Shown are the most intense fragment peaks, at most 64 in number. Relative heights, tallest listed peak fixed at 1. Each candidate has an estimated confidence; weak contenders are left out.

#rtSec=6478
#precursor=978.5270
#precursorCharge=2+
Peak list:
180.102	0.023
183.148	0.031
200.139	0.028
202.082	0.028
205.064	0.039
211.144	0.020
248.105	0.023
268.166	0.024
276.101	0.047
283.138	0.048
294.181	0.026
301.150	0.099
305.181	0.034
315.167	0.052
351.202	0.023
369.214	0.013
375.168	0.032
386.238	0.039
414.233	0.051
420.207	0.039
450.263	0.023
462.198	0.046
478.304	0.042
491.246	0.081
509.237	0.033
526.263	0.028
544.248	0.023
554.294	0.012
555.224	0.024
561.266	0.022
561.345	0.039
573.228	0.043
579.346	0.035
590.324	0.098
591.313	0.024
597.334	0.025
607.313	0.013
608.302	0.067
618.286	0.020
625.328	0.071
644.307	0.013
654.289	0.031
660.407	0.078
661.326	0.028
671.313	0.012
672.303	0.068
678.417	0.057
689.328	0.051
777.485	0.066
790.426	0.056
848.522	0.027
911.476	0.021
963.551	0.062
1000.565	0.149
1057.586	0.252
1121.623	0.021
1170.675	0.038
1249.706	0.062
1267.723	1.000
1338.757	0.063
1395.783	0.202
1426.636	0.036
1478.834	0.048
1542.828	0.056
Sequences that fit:
* VSNLM(ox)GAPLGPLTVVADSAK (0.99)
Mods: oxidation on M5 | Formula: C85H146N22O28S | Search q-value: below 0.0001 | Protein match: Dolichyl-diphosphooligosaccharide--protein glycosyltransferase subunit 2 (MEDL_56107, A0A8S3UP20) | Precursor neutral mass: 1955.039 Da | Order not fixed by the main ion series: V1-N3, P11-L12, T13-V15, S18-K20
Identified fragments: 183.148 -> PL-CO internal | 200.139 -> y2-H2O | 202.082 -> SN internal | 205.064 -> M(ox)G internal | 211.144 -> PL internal | 268.166 -> PLG internal | 276.101 -> M(ox)GA internal | 283.138 -> b3-H2O | 301.150 -> b3 | 305.181 -> y3 | 315.167 -> SNL internal | 369.214 -> GPLT internal | 375.168 -> NLM(ox) internal | 386.238 -> a4 | 414.233 -> b4 | 420.207 -> y4 | 462.198 -> SNLM(ox) internal | 478.304 -> PLGPL internal | 491.246 -> y5 | 544.248 -> b5-NH3 | 554.294 -> b6-CH4SO | 561.266 -> b5 | 579.346 -> PLGPLT internal | 618.286 -> b6 | 625.328 -> b7-CH4SO | 671.313 -> b7-H2O | 672.303 -> b7-NH3 | 689.328 -> b7 | 790.426 -> y8 | 1000.565 -> y10 | 1057.586 -> y11 | 1170.675 -> y12 | 1249.706 -> y13-H2O | 1267.723 -> y13 | 1338.757 -> y14 | 1395.783 -> y15 | 1542.828 -> y16

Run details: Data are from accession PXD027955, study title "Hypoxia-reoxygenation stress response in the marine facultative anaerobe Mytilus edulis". This one is from Mytilus edulis. The sample: material: digestive gland mitochondria; extract: phosphoprotein enrichment; treatment: hypoxia-reoxygenation (10 min anoxia, 15 min reoxygenation). Digestion: trypsin. Acquisition was done on Q Exactive.